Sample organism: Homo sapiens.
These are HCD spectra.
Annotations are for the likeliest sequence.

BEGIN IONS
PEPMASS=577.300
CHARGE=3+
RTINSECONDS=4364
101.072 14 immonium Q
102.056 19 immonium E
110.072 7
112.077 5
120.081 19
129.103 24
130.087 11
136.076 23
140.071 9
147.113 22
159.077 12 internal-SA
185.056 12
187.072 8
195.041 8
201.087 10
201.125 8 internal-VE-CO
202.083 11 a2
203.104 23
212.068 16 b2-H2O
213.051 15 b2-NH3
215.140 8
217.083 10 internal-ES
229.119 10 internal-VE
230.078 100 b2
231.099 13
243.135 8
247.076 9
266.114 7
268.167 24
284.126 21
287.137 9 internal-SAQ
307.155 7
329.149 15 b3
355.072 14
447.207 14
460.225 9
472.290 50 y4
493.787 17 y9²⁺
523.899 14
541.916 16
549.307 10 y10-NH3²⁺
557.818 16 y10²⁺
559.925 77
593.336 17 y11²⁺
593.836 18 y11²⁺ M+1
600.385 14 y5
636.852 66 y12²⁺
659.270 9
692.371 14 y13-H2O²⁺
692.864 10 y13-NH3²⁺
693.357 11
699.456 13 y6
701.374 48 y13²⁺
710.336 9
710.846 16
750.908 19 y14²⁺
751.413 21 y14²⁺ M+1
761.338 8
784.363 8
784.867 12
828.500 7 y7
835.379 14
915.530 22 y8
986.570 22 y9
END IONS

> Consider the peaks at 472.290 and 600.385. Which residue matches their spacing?
It works out to 128.095, which fits lysine (K) (residue mass 128.095).

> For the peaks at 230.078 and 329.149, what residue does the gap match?
The match is valine (V): gap 99.071, residue mass 99.068.

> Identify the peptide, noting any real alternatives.
DNVESAQASEVKPLRS (confidence 99%)

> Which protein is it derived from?
Cadherin-17 (CDH17, Q12864), residues 817 to 832.